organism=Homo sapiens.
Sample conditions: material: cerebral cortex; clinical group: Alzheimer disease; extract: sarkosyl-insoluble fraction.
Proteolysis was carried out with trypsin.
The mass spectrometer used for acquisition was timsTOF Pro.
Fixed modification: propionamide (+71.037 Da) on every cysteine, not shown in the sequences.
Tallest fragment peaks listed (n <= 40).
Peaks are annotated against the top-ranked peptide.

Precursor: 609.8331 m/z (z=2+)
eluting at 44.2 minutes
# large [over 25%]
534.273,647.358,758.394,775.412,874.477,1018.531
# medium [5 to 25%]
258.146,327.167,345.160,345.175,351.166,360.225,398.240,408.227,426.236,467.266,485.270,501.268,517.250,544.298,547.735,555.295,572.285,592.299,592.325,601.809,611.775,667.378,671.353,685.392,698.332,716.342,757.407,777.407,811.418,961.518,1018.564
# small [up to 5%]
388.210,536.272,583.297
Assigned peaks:
360.23,y4
534.27,y5 +C
647.36,y6 +L
775.41,y7 +Q
388.21,y7 2+
874.48,y8 +V
961.52,y9 +S
1018.53,y10 +G
258.15,b3 +SLG
345.18,b4 +S
685.39,b7 +VQL
517.25,y5-NH3
758.39,y7-NH3
501.27,y10-NH3 2+
327.17,b4-H2O
426.24,b5-H2O
667.38,b7-H2O
345.16,internal LCG
Hits:
1. SLGSVQLCGVGK (0.99)
Mods: only the fixed ones | Formula: C51H91N15O17S | Theoretical neutral mass: 1217.6438 Da | Precursor error: +6.4 ppm | Intensity explained: 74% | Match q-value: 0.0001 | Protein: Glycogen debranching enzyme (AGL, P35573) | Protein positions: 1041-1052 | Taxon: Homo sapiens | Precursor neutral mass: 1217.652 Da | Order not shown by the fragments: S1-L2, G9-K12